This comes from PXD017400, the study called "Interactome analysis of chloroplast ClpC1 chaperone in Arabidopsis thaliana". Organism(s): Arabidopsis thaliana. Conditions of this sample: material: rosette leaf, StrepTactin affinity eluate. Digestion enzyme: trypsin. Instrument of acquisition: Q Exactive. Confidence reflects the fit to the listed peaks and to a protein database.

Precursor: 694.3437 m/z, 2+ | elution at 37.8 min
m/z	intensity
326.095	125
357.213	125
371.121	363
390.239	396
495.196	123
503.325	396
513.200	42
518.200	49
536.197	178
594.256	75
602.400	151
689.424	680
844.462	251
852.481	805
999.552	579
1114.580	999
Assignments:
* 390.239 = y4
* 503.325 = y5
* 602.400 = y6
* 689.424 = y7
* 852.481 = y8
* 536.197 = b5
* 518.200 = b5-18
* 357.213 = SVLG internal
* 513.200 = ADYY internal
Sequence: ADADYYSVLGVSK - 0.90
Modified residues: none
Formula: C62H94N14O22
Calculated monoisotopic mass: 1386.6667 Da
Precursor mass error: +4.4 ppm
Share of listed intensity explained: 53%
Bond coverage: 5 of 12
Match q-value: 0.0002
Precursor neutral mass: 1386.673 Da
Order taken from the database: A1-Y5, G10-K13